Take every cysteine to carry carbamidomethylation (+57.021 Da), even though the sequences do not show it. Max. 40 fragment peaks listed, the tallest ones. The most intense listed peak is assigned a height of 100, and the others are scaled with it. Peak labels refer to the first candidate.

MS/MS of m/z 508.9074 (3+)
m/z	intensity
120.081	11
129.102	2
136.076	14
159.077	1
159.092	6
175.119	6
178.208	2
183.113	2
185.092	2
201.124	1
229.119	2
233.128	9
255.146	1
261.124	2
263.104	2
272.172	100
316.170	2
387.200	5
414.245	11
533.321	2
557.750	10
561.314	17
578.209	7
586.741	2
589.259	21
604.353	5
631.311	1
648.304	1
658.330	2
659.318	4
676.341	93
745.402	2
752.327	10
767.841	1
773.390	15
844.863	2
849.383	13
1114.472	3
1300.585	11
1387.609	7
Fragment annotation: 175.12 = y1, 272.17 = y2, 387.20 = y3, 589.26 = y5, 752.33 = y6, 849.38 = y7, 414.25 = b4, 561.31 = b5, 676.34 = b6, 773.39 = b7, 255.15 = y2-NH3, 658.33 = b6-H2O, 659.32 = b6-NH3, 533.32 = a5, 745.40 = a7, 159.08 = internal GT, 233.13 = internal PY-CO, 261.12 = internal PY, 263.10 = internal FD, 578.21 = internal PYSDD, 120.08 = F immonium, 136.08 = Y immonium
Top candidate: RVGTFDPYSDDPR
Conf.: 99%
Formula: C66H97N19O23
Error: -0.1 ppm
Cleavages seen: 8 of 12
Order taken from the database: R1-T4, S9-D10

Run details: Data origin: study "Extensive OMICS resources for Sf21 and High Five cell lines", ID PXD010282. The study's record names Spodoptera frugiperda and Trichoplusia ni. Conditions of this sample: strain: High Five; material: cells; extract: tryptic peptides, high pH reversed-phase prefractionated; method: MaxQuant Andromeda peak list, HCD FTMS. Protein cleavage by trypsin. Note that fragments of known charge are reported as if singly charged.